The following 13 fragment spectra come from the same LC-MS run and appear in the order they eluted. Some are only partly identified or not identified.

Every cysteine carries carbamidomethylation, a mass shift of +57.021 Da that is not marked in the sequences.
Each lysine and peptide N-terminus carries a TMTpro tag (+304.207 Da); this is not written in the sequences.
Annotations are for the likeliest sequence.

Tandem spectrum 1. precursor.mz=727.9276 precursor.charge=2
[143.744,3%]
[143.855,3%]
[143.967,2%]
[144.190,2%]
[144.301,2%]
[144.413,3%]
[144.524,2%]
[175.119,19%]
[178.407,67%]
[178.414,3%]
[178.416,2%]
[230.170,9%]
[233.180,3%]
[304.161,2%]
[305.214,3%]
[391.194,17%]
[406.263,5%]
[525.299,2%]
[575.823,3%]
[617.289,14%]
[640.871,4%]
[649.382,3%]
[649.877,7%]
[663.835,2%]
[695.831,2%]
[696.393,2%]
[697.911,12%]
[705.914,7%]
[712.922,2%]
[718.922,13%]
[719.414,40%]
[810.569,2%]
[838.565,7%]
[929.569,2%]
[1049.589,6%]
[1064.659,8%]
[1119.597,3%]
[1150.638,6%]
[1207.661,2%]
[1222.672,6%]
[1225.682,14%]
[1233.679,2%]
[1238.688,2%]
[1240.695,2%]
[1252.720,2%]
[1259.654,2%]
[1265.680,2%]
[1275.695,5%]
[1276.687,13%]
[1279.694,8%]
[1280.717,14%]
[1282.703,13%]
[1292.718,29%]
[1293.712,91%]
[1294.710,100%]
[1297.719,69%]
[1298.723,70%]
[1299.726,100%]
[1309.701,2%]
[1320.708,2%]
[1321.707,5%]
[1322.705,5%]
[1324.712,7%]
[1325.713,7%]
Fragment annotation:
175.119 → y1
304.161 → y2
305.214 → cleaved tag
391.194 → y3
406.263 → b1
525.299 → y6++
617.289 → y5
640.871 → b6++
718.922 → p-H2O++
719.414 → p-NH3++
810.569 → a2
838.565 → b2
1049.589 → y6
1064.659 → b4
Possible sequences:
1. TKPESER | 60%

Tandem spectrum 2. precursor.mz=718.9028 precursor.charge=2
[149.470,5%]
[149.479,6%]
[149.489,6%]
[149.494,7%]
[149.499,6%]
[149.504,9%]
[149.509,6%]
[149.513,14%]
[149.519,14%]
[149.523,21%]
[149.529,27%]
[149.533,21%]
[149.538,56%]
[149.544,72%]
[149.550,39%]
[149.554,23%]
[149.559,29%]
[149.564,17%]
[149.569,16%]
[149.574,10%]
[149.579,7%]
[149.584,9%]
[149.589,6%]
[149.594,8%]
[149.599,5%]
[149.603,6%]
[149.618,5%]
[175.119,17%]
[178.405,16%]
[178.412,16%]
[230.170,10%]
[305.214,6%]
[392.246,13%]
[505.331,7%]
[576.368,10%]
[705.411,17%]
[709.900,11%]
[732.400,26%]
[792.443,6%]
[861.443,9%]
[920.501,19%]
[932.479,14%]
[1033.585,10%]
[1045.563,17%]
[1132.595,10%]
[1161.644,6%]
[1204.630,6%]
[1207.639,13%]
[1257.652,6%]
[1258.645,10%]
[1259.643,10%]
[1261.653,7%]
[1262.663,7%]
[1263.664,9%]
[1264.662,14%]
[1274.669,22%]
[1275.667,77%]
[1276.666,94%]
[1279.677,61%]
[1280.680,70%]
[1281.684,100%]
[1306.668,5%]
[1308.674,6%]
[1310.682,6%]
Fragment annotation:
175.119 → y1
305.214 → cleaved tag
392.246 → b1
505.331 → b2
576.368 → b3
705.411 → b4
709.900 → p-H2O++
732.400 → y6
792.443 → b5
861.443 → y7
920.501 → b6
932.479 → y8
1033.585 → b7
1045.563 → y9
1161.644 → b8
Possible sequences:
1. SLAESQLQTR | 99%

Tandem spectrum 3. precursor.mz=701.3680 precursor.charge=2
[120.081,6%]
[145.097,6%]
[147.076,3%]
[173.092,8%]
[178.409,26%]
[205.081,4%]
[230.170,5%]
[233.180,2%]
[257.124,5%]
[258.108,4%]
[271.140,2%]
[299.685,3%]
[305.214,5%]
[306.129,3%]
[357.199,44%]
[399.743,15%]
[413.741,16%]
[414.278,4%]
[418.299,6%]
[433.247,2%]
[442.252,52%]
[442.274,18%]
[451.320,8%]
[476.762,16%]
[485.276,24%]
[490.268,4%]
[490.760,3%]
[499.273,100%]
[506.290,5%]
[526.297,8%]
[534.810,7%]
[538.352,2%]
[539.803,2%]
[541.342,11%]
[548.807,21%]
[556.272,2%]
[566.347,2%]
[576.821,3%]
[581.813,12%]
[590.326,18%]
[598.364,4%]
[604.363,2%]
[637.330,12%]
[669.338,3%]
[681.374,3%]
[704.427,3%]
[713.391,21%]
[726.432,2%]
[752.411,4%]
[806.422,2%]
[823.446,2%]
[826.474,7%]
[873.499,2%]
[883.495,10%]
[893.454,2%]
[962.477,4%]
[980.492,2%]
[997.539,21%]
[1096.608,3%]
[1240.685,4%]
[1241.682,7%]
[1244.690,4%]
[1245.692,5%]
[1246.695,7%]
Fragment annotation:
145.097 → TA-CO internal
173.092 → TA internal
205.081 → y2
271.140 → GNV internal
305.214 → cleaved tag
306.129 → y3
413.741 → b5++
414.278 → a1
433.247 → b6-H2O++
442.252 → b6++
442.274 → b1
490.268 → b7-H2O++
490.760 → b7-NH3++
499.273 → b7++
539.803 → b8-H2O++
541.342 → b2
548.807 → b8++
590.326 → b9-H2O++
598.364 → b3
713.391 → b4
826.474 → b5
883.495 → b6
997.539 → b7
1096.608 → b8
Possible sequences:
1. HVGDLGNVTAD | 99%

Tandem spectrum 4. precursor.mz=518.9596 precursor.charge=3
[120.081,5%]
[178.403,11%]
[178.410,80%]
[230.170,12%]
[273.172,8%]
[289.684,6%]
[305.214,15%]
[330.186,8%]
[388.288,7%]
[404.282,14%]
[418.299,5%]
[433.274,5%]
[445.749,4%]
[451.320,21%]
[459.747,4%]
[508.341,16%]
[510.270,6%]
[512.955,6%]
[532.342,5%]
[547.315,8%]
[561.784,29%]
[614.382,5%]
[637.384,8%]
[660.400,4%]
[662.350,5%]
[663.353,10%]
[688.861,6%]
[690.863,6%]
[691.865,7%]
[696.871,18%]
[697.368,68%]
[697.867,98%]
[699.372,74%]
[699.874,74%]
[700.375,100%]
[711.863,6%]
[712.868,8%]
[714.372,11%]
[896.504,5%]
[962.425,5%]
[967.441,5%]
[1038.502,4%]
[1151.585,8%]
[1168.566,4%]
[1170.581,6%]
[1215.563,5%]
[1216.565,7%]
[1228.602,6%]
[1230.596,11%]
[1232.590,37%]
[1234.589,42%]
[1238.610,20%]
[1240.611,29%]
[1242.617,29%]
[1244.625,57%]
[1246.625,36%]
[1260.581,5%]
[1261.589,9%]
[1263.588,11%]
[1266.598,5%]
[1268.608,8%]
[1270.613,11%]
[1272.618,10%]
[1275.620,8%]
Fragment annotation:
305.214 → cleaved tag
330.186 → y3++
404.282 → b1
451.320 → y1
508.341 → y2
512.955 → p-H2O+++
896.504 → b5
1038.502 → y6
1151.585 → y7
Possible sequences:
1. VISYEEGK, carrying a sodium ion in place of a proton (+21.982 Da) at an undetermined site | 40%

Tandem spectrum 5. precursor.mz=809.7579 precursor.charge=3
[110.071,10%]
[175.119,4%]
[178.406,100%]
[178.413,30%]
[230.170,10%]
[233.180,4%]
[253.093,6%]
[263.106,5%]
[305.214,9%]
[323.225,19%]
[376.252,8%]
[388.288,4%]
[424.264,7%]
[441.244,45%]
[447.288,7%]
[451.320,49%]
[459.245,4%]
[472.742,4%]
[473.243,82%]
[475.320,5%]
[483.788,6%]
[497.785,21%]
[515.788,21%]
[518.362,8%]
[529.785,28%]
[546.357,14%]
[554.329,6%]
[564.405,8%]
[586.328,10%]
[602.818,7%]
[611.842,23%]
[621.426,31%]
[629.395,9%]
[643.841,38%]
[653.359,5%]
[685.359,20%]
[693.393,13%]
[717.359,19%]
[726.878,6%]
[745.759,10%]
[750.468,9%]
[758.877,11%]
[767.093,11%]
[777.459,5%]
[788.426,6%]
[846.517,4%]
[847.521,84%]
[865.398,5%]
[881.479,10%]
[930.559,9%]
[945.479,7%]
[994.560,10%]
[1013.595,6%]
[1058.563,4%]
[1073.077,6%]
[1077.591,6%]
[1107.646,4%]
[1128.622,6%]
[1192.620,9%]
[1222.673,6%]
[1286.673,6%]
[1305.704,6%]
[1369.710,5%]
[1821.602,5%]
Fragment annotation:
110.071 → immonium H
253.093 → HD internal
305.214 → cleaved tag
376.252 → b1
424.264 → y5++
447.288 → b2
451.320 → y1
473.243 → b6++
518.362 → a3
529.785 → b7++
546.357 → b3
564.405 → y2
586.328 → b8++
621.426 → y3
629.395 → b4-CH4SO
643.841 → b9++
685.359 → y9++
693.393 → b4
750.468 → y4
788.426 → p-CH4SO+++
847.521 → y5
881.479 → b6-CH4SO
945.479 → b6
994.560 → b7-CH4SO
1058.563 → b7
1107.646 → b8-CH4SO
1222.673 → b9-CH4SO
1286.673 → b9
1369.710 → y9
Possible sequences:
1. AAVM(+15.99)HDILDM(+31.99)MPEGIK | 50%
2. AAVM(+15.99)HDILDMM(+31.99)PEGIK | 40%

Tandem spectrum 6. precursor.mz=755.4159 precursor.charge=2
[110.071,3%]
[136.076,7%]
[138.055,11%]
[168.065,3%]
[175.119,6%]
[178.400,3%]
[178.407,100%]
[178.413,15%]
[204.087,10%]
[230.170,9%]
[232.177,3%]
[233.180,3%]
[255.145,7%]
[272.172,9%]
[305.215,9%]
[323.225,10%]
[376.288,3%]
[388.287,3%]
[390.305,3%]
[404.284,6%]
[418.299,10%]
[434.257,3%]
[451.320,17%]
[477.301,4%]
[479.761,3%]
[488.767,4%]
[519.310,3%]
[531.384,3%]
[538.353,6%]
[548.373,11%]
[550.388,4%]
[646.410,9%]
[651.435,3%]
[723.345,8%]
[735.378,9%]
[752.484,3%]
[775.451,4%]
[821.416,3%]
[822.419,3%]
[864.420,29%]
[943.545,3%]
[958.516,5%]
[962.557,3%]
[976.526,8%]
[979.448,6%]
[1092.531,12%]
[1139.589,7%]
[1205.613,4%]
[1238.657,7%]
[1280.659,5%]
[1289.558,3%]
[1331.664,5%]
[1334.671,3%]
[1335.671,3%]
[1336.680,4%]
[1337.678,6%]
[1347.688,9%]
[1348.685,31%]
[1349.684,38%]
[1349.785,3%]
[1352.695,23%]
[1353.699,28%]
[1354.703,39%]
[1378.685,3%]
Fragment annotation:
136.076 → immonium Y
175.119 → y1
255.145 → y2-NH3
272.172 → y2
305.215 → cleaved tag
390.305 → a1
418.299 → b1
531.384 → b2
646.410 → b3
735.378 → y6
775.451 → b4
864.420 → y7
958.516 → b6-H2O
976.526 → b6
979.448 → y8
1092.531 → y9
1139.589 → b7
1238.657 → b8
Possible sequences:
1. LLN(+0.98)ENSYVPR | 99%

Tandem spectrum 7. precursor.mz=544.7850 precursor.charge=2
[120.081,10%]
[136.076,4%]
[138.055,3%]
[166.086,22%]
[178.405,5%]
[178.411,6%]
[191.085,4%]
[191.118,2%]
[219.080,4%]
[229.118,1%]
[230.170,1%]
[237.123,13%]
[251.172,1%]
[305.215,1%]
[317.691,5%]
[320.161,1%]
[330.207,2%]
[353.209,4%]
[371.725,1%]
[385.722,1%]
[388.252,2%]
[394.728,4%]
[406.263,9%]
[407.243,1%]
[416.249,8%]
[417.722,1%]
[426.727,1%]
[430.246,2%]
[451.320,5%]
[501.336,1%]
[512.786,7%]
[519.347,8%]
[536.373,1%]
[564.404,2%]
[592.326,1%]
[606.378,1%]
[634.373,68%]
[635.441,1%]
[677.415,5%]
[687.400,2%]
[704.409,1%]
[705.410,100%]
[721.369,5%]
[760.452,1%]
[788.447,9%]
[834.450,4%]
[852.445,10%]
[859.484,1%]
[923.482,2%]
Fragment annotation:
120.081 → immonium F
166.086 → y1
191.085 → AM(+15.99)-CO internal
219.080 → AM(+15.99) internal
229.118 → LD internal
237.123 → y2
305.215 → cleaved tag
320.161 → y3-CH4SO
406.263 → b1
501.336 → b2-H2O
512.786 → p-CH4SO++
519.347 → b2
606.378 → a3
634.373 → b3
677.415 → a4
687.400 → b4-H2O
705.410 → b4
788.447 → b5-CH4SO
852.445 → b5
859.484 → b6-CH4SO
923.482 → b6
Possible sequences:
1. TLDAM(+15.99)AF | 99%

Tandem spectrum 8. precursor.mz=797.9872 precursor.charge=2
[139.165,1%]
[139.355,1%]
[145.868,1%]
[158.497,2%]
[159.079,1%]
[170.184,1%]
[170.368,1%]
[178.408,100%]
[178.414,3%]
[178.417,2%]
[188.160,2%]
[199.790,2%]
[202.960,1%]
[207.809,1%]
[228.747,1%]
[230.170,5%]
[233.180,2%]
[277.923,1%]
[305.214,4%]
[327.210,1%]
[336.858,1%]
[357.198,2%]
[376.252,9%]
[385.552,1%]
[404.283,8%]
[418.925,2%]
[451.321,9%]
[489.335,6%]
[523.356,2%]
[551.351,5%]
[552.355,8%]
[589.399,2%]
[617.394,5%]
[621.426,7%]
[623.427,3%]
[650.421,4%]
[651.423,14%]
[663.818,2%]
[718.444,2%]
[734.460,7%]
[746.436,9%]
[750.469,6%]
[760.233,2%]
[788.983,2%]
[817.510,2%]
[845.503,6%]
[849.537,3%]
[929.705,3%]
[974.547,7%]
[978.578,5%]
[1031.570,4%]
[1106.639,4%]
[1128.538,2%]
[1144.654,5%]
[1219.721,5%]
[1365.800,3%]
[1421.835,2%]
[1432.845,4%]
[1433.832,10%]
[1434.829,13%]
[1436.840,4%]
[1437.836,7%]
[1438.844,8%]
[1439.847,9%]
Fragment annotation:
305.214 → cleaved tag
376.252 → b1
451.321 → y1
489.335 → b2
589.399 → a3
617.394 → b3
621.426 → y3
718.444 → a4
746.436 → b4
750.469 → y4
788.983 → p-H2O++
817.510 → a5
845.503 → b5
849.537 → y5
974.547 → b6
978.578 → y6
1031.570 → b7
1106.639 → y7
1144.654 → b8
1219.721 → y8
Possible sequences:
1. ALQEVEGLK | 99%

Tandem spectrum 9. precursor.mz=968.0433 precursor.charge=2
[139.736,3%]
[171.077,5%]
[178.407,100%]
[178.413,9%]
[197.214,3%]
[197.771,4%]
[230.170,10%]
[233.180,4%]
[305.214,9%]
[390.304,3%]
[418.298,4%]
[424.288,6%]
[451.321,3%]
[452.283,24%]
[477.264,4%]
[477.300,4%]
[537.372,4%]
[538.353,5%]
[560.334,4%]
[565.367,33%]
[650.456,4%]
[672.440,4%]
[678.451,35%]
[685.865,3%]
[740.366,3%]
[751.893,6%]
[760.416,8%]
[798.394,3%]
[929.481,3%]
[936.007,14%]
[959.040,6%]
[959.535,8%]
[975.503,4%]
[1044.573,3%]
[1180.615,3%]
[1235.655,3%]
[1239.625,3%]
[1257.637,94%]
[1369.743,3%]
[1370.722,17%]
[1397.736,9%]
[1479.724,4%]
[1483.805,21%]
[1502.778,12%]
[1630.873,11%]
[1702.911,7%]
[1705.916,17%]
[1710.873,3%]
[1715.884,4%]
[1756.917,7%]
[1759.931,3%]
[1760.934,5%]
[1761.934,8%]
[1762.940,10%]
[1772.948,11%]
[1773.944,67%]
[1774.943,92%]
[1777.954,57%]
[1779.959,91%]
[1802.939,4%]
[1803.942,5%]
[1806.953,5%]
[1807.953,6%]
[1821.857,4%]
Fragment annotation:
305.214 → cleaved tag
424.288 → a1
451.321 → y1
452.283 → b1
537.372 → a2
538.353 → y2
565.367 → b2
650.456 → a3
678.451 → b3
685.865 → y10++
760.416 → y4
959.040 → p-H2O++
959.535 → p-NH3++
975.503 → y6
1239.625 → y9-H2O
1257.637 → y9
1369.743 → a10
1370.722 → y10
1397.736 → b10
1483.805 → y11
Possible sequences:
1. FLIPNASQAESK with a sodium ion in place of a proton (+21.982 Da); the site is not settled | 90%

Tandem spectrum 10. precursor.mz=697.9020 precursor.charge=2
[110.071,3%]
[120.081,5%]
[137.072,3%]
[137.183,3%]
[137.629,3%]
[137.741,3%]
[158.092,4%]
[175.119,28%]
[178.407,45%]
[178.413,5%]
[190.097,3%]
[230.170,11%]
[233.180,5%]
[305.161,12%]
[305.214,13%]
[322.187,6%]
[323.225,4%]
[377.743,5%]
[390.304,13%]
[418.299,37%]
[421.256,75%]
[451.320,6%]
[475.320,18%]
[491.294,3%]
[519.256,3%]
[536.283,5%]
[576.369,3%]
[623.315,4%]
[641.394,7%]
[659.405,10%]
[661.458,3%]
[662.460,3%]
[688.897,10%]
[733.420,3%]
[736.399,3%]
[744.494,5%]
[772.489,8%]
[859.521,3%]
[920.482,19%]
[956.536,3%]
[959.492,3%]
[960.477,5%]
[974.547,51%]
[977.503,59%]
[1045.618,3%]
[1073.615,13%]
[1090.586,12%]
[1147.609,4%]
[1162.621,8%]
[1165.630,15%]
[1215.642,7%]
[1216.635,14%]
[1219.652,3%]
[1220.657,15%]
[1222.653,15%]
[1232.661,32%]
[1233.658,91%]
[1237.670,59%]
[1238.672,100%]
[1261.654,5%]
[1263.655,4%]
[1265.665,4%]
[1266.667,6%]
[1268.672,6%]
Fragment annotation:
120.081 → immonium F
158.092 → y1-NH3
175.119 → y1
305.161 → y2-NH3
305.214 → cleaved tag
322.187 → y2
390.304 → a1
418.299 → b1
421.256 → y3
475.320 → b2
519.256 → y4-NH3
536.283 → y4
623.315 → y5
641.394 → b4-H2O
659.405 → b4
688.897 → p-H2O++
736.399 → y6
744.494 → a5
772.489 → b5
859.521 → b6
920.482 → y8
956.536 → b7-H2O
959.492 → y9-H2O
960.477 → y9-NH3
974.547 → b7
977.503 → y9
1045.618 → a8
1073.615 → b8
Possible sequences:
1. LGPSISDVFR | 99%

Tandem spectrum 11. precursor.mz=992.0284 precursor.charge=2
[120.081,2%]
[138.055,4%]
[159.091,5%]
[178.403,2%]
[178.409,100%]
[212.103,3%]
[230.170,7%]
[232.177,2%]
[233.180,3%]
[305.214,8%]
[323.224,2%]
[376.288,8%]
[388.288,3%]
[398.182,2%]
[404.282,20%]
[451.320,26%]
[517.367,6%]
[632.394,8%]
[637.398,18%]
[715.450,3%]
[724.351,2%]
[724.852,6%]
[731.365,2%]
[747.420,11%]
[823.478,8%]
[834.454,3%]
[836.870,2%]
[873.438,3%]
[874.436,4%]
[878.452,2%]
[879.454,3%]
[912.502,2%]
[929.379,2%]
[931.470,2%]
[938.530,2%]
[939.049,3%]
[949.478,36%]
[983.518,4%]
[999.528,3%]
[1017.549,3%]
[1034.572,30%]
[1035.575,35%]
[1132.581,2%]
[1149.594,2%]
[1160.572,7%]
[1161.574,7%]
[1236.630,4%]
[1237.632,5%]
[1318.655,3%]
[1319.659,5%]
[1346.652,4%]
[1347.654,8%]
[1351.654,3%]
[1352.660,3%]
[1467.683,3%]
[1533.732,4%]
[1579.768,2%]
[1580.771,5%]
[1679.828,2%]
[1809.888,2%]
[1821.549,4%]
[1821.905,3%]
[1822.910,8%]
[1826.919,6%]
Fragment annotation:
159.091 → immonium W
212.103 → PN internal
305.214 → cleaved tag
376.288 → a1
398.182 → PNW internal
404.282 → b1
451.320 → y1
517.367 → b2
632.394 → b3
637.398 → y2
747.420 → b4
823.478 → y3
834.454 → b5
931.470 → b6-H2O
949.478 → b6
983.518 → p-NH3++
1017.549 → y5-NH3
1034.572 → y5
1035.575 → y5 isotope
1132.581 → y6-NH3
1149.594 → y6
1160.572 → b8
1161.574 → b8 isotope
1236.630 → y7
1237.632 → y7 isotope
1318.655 → a9
1346.652 → b9
1351.654 → y8
1352.660 → y8 isotope
1579.768 → y10
Possible sequences:
1. VLDDSDPNWWK | 99%

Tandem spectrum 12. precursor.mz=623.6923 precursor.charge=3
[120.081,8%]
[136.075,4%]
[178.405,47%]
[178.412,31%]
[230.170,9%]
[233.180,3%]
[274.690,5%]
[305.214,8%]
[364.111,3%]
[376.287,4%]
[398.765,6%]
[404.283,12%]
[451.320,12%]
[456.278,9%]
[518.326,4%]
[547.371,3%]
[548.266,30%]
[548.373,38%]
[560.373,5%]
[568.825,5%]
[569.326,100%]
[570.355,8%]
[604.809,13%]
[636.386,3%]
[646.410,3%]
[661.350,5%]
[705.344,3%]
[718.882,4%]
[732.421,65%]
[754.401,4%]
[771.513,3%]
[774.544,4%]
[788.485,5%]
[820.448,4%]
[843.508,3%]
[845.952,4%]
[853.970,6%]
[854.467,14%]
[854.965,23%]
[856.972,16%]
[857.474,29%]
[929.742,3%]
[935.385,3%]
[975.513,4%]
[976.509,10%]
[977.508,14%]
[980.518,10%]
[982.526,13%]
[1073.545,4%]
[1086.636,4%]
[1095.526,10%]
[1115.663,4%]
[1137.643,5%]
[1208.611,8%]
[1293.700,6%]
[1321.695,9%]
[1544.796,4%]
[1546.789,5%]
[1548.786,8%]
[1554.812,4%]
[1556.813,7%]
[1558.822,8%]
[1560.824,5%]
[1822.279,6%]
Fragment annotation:
274.690 → y2++
305.214 → cleaved tag
364.111 → DPE(+21.98) internal
376.287 → a1
404.283 → b1
451.320 → y1
518.326 → b2
548.373 → y2
569.326 → y7++
732.421 → b4
774.544 → y4
1095.526 → b7
1137.643 → y7
1208.611 → b8
1293.700 → a9
1321.695 → b9
Possible sequences:
1. VNVDPEDLIPK, carrying a sodium ion in place of a proton (+21.982 Da) at an undetermined site | 90%

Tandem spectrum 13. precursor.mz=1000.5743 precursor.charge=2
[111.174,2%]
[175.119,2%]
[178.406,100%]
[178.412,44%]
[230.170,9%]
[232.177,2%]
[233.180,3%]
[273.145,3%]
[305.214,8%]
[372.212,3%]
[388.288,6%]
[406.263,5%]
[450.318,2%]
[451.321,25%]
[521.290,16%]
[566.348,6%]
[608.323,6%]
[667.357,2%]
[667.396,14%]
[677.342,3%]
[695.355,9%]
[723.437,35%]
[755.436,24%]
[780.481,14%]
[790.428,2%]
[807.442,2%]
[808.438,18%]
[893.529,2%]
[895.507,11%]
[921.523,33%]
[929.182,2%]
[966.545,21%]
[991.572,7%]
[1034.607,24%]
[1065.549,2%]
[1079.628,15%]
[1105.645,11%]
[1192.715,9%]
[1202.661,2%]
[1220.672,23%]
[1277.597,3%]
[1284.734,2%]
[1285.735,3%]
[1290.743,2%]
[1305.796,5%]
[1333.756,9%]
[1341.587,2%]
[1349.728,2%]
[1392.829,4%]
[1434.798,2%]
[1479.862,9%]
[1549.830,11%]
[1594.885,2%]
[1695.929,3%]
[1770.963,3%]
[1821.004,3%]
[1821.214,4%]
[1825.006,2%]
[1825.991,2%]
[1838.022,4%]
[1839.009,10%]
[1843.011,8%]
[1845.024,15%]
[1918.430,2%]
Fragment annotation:
305.214 → cleaved tag
406.263 → b1
451.321 → y1
521.290 → b2
566.348 → y2
608.323 → b3
667.357 → a4
667.396 → y3
677.342 → b4-H2O
695.355 → b4
780.481 → y4
790.428 → b5-H2O
808.438 → b5
893.529 → a6
895.507 → y5
921.523 → b6
966.545 → y6
991.572 → p-H2O++
1034.607 → b7
1079.628 → y7
1105.645 → b8
1192.715 → y8
1202.661 → b9-H2O
1220.672 → b9
1305.796 → y9
1333.756 → b10
1392.829 → y10
1434.798 → b11
1479.862 → y11
1549.830 → b12
1594.885 → y12
Possible sequences:
1. TDSSLLLADITDK | 99%

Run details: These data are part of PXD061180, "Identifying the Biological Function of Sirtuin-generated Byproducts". Source species: Homo sapiens. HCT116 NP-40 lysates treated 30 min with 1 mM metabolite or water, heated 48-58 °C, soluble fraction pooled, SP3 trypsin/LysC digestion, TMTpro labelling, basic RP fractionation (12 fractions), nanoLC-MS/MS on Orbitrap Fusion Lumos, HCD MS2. Recorded for this sample: strain: HCT116; material: cell lysate; extract: soluble fraction after 48-58 °C heat gradient; multiplexed treatments: water control, O-acetyl-ADP-ribose, ADP-ribose, nicotinamide, NAD, AMP (1 mM each). Digestion enzyme: trypsin. Mass spectrometer Orbitrap Fusion Lumos, fragmentation HCD.